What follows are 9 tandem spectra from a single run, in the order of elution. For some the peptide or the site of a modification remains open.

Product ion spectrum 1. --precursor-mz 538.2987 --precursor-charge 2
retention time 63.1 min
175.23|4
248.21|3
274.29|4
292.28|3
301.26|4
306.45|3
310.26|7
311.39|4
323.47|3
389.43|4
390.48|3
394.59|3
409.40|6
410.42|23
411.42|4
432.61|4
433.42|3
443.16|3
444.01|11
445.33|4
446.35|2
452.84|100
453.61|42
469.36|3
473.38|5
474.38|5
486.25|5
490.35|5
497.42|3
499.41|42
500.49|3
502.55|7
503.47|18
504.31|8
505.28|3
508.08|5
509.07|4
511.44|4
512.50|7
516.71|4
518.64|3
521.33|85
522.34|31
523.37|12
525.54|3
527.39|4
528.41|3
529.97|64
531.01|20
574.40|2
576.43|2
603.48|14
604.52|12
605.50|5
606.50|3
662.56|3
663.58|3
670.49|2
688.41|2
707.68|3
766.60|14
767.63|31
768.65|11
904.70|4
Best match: ATHYTITIR (confidence 70%); alternatively other (confidence 30%)
Observed mass: 1074.583 Da
Assignments: y1 at 175.23 | y3 at 389.43 | y4 at 502.55 | y5 at 603.48 | y6 at 766.60 | b3 at 310.26 | b4 at 473.38 | b5 at 574.40 | b3-H2O at 292.28 | a4 at 445.33

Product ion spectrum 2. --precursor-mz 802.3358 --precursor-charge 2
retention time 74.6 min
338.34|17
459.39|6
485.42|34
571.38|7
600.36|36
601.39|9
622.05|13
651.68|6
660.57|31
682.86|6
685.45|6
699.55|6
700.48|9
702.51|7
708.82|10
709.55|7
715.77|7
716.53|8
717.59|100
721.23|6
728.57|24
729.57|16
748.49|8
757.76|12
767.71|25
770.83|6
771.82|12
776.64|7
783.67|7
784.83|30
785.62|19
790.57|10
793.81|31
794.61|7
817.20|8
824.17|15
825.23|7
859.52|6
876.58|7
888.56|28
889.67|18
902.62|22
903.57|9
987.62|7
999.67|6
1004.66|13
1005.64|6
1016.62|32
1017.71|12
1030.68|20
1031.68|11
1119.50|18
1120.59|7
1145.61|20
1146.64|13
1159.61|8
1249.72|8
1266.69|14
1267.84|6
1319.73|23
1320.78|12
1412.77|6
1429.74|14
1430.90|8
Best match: GLNC(+71.04)EQC(+57.02)QDFYR (confidence 90%)
Modifications: propionamide on C4 and carbamidomethylation on C7
Cleavages seen: 10 of 11
Observed mass: 1602.657 Da
Assignments: y2 at 338.34 | y3 at 485.42 | y4 at 600.36 | y5 at 728.57 | y6 at 888.56 | y7 at 1016.62 | y8 at 1145.61 | y9 at 1319.73 | y9++ at 660.57 | y10++ at 717.59 | b4 at 459.39 | b6 at 716.53 | b7 at 876.58 | b8 at 1004.66 | b9 at 1119.50 | b10 at 1266.69 | b11 at 1429.74 | y7-NH3 at 999.67 | b5-NH3 at 571.38 | b6-NH3 at 699.55 | b7-NH3 at 859.52 | b8-NH3 at 987.62 | b10-NH3 at 1249.72 | b11-NH3 at 1412.77 | p-H2O++ at 793.81 | y4 M+1 at 601.39 | y6 M+1 at 889.67 | b8 M+1 at 1005.64 | y7 M+1 at 1017.71 | b9 M+1 at 1120.59 | y8 M+1 at 1146.64 | b10 M+1 at 1267.84 | y9 M+1 at 1320.78 | b11 M+1 at 1430.90

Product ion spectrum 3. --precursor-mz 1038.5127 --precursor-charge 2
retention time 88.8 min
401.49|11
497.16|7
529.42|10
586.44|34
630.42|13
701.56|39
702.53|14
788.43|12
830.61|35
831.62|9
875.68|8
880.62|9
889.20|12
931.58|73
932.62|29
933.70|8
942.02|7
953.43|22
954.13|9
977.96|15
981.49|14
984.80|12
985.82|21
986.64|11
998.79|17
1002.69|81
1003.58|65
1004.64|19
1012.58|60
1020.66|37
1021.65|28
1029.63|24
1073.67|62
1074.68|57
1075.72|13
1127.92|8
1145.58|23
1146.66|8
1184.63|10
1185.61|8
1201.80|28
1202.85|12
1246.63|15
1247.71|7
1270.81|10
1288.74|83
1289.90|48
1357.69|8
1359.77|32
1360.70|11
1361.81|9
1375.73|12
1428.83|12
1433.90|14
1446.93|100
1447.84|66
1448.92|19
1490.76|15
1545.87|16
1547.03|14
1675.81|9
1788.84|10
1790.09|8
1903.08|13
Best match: AVEGC(+71.04)VSASQAATEDGQLLR (confidence 40%); alternatively other (confidence 60%)
Observed mass: 2075.011 Da
Assignments: y3 at 401.49 | y4 at 529.42 | y5 at 586.44 | y6 at 701.56 | y7 at 830.61 | y8 at 931.58 | y9 at 1002.69 | y10 at 1073.67 | y11 at 1201.80 | y12 at 1288.74 | y13 at 1359.77 | y14 at 1446.93 | y15 at 1545.87 | y17++ at 889.20 | b6 at 630.42 | b8 at 788.43 | b9 at 875.68 | b12 at 1145.58 | b13 at 1246.63 | b14 at 1375.73 | b15 at 1490.76 | b17 at 1675.81 | b18 at 1788.84 | y11-NH3 at 1184.63 | y12-H2O at 1270.81 | y14-H2O at 1428.83 | b14-H2O at 1357.69 | p-H2O++ at 1029.63 | y6 M+1 at 702.53 | y7 M+1 at 831.62 | y8 M+1 at 932.62 | b12 M+1 at 1146.66 | y11-NH3 M+1 at 1185.61 | y11 M+1 at 1202.85 | b13 M+1 at 1247.71 | y12 M+1 at 1289.90 | y13 M+1 at 1360.70 | y14 M+1 at 1447.84 | y15 M+1 at 1547.03

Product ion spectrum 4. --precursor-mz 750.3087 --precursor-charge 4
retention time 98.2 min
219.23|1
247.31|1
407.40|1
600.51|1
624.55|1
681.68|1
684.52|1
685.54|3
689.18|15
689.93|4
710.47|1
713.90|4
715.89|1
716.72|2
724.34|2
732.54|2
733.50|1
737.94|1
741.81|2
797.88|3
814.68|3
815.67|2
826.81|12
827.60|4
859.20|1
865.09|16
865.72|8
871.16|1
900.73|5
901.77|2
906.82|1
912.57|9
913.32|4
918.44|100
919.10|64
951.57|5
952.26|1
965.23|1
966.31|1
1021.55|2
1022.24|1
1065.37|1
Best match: FVC(+57.02)NSGYKIEGDEEMHC(+57.02)SDDGFWSK at M+1 (confidence 55%); alternatively FVC(+57.02)N(+0.98)SGYKIEGDEEMHC(+57.02)SDDGFWSK (confidence 20%); alternatively other (confidence 25%)
The extra dalton could be deamidation or an isotope peak.
Observed mass: 2997.206 Da (M+1 peak)
Assignments, assuming the first: y15++ at 900.73 | y21+++ at 826.81

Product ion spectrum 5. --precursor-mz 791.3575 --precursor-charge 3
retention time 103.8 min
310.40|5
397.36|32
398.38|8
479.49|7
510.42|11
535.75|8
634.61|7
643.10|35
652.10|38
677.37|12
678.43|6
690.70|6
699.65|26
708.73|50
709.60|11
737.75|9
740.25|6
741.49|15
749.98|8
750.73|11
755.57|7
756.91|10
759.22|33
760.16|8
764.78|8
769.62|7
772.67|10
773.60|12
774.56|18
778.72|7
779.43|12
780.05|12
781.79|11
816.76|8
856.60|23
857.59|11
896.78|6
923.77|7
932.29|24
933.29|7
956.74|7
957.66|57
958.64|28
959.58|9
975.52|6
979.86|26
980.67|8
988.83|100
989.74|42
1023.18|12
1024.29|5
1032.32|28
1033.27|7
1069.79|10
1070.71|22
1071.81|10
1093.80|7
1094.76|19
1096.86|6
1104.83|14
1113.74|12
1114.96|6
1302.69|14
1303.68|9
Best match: SFSTFDKDTDSAITN(+0.98)C(+57.02)ALSYK (confidence 98%)
Modifications: deamidation on N15 and carbamidomethylation on C16
Cleavages seen: 11 of 20
Observed mass: 2371.051 Da
Assignments: y2 at 310.40 | y3 at 397.36 | y4 at 510.42 | y6 at 741.49 | y7 at 856.60 | y8 at 957.66 | y8++ at 479.49 | y9 at 1070.71 | y17++ at 975.52 | y19++ at 1069.79 | b12 at 1302.69 | b12++ at 652.10 | b13++ at 708.73 | b14++ at 759.22 | b15++ at 816.76 | b16++ at 896.78 | b17++ at 932.29 | b18++ at 988.83 | b19++ at 1032.32 | b20++ at 1113.74 | b12-H2O++ at 643.10 | b13-H2O++ at 699.65 | b14-H2O++ at 749.98 | b19-H2O++ at 1023.18 | b20-H2O++ at 1104.83 | y3 M+1 at 398.38 | y7 M+1 at 857.59 | y8 M+1 at 958.64 | y9 M+1 at 1071.81 | b12 M+1 at 1303.68

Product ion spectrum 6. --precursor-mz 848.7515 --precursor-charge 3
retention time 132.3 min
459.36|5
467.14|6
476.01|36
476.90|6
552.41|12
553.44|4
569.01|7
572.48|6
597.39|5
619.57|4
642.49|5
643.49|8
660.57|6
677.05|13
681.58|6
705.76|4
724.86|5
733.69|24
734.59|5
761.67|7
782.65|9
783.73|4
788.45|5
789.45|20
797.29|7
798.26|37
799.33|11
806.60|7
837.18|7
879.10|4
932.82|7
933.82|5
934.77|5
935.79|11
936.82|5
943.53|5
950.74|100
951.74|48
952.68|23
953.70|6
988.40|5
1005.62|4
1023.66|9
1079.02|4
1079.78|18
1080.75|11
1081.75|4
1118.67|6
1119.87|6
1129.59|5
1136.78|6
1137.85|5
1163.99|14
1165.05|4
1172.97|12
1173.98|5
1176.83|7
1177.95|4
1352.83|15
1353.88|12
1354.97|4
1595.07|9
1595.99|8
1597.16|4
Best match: TVSGN(+0.98)TVEYALTDLEPATEYTLR (confidence 85%); alternatively other (confidence 15%)
Modifications: deamidation on N5
Cleavages seen: 12 of 22
Observed mass: 2543.233 Da
Assignments: y4 at 552.41 | y5 at 681.58 | y6 at 782.65 | y8 at 950.74 | y8++ at 476.01 | y9 at 1079.78 | y14++ at 797.29 | y21++ at 1172.97 | b7 at 660.57 | b10 at 1023.66 | b11 at 1136.78 | b11++ at 569.01 | b12++ at 619.57 | b13 at 1352.83 | b13++ at 677.05 | b14++ at 733.69 | b15 at 1595.07 | b15++ at 798.26 | y21-H2O++ at 1163.99 | b7-H2O at 642.49 | b7-NH3 at 643.49 | b10-H2O at 1005.62 | b22-H2O++ at 1176.83 | y4 M+1 at 553.44 | y6 M+1 at 783.73 | y8 M+1 at 951.74 | y9 M+1 at 1080.75 | b11 M+1 at 1137.85 | b13 M+1 at 1353.88 | b15 M+1 at 1595.99

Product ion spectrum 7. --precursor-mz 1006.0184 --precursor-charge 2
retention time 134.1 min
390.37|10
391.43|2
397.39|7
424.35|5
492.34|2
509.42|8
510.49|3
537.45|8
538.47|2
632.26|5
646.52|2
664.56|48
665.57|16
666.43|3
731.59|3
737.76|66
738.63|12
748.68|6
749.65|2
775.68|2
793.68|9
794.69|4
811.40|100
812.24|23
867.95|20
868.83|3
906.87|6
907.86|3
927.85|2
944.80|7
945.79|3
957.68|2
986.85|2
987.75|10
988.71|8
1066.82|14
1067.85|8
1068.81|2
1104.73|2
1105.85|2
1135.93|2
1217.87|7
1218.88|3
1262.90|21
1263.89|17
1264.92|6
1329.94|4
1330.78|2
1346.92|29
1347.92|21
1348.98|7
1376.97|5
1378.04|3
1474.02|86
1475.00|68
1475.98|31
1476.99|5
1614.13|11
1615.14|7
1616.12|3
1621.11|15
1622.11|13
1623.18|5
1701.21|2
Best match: YLIFPN(+0.98)PVC(+57.02)LEPGISYK (confidence 80%); alternatively other (confidence 20%)
Observed mass: 2010.022 Da
Assignments: y3 at 397.39 | y4 at 510.49 | y6 at 664.56 | y7 at 793.68 | y8 at 906.87 | y9 at 1066.82 | y11 at 1262.90 | y11++ at 632.26 | y13 at 1475.00 | y14++ at 811.40 | b3 at 390.37 | b4 at 537.45 | b6 at 749.65 | b8 at 945.79 | b10 at 1218.88 | b11 at 1347.92 | y6-H2O at 646.52 | y7-H2O at 775.68 | b6-H2O at 731.59 | b8-H2O at 927.85 | b11-H2O at 1329.94 | a13 at 1474.02 | b3 M+1 at 391.43 | b4 M+1 at 538.47 | y6 M+1 at 665.57 | y7 M+1 at 794.69 | y8 M+1 at 907.86 | y9 M+1 at 1067.85 | y11 M+1 at 1263.89 | b11 M+1 at 1348.98 | y13 M+1 at 1475.98

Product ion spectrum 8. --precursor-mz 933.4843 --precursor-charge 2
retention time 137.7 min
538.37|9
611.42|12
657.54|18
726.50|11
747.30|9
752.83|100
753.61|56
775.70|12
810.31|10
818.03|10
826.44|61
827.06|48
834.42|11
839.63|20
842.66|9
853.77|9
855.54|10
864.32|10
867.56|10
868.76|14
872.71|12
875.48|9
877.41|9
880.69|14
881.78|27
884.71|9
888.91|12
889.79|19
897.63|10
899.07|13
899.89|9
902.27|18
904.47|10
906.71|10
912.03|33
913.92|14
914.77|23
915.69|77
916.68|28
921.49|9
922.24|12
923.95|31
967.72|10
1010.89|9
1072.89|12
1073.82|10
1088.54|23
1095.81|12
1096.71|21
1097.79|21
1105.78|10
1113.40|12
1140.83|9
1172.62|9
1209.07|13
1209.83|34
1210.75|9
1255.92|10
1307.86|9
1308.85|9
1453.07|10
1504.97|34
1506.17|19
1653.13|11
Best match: TLFPVVLEQLDDYN(+0.98)AK (confidence 95%)
Modifications: deamidation on N14
Cleavages seen: 8 of 15
Observed mass: 1864.954 Da
Assignments: y5 at 611.42 | y6 at 726.50 | y7 at 839.63 | y8 at 967.72 | y9 at 1096.71 | y10 at 1209.83 | y13 at 1504.97 | y14++ at 826.44 | b6 at 657.54 | b10 at 1140.83 | b11 at 1255.92 | b8-H2O at 881.78 | b7-H2O or y13++ at 752.83 | y10 M+1 at 1210.75 | y13 M+1 at 1506.17

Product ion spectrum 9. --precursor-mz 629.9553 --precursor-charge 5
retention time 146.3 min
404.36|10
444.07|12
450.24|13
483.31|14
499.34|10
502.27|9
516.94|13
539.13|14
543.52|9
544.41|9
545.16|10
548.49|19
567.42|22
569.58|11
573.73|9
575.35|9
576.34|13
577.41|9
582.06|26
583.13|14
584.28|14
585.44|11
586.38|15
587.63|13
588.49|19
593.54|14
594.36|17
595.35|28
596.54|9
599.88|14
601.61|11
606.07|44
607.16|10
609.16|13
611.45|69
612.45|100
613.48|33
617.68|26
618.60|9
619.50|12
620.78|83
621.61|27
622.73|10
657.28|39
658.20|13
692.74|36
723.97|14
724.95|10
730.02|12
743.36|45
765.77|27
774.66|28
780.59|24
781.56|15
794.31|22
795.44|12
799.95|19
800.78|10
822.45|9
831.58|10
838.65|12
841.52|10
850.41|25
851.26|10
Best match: VIHSELQGGNKSPVTLTAYIVTSLLGYRK at M+1 (confidence 40%); alternatively other (confidence 60%)
Observed mass: 3144.740 Da (M+1 peak)
Assignments: y12++ at 692.74 | b14++ at 723.97 | b15++ at 774.66

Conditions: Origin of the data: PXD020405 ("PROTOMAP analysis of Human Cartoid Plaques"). This sample is of Homo sapiens origin. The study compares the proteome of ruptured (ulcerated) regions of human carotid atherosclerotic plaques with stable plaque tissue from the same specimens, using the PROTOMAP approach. 100 µg protein extract separated on 10% SDS-PAGE; each lane cut into 22 bands, in-gel trypsin digestion; label-free LC-MS/MS on LTQ or LTQ Orbitrap Velos. The sample: material: carotid atherosclerotic plaque tissue; clinical group: carotid atherosclerosis; method: SDS-PAGE in-gel tryptic digest, label-free LC-MS/MS; fraction: gel band 2. The sample was digested using trypsin. The peptide ions were fragmented by CID. Low-resolution MS/MS; allow 0.5 m/z on fragment masses.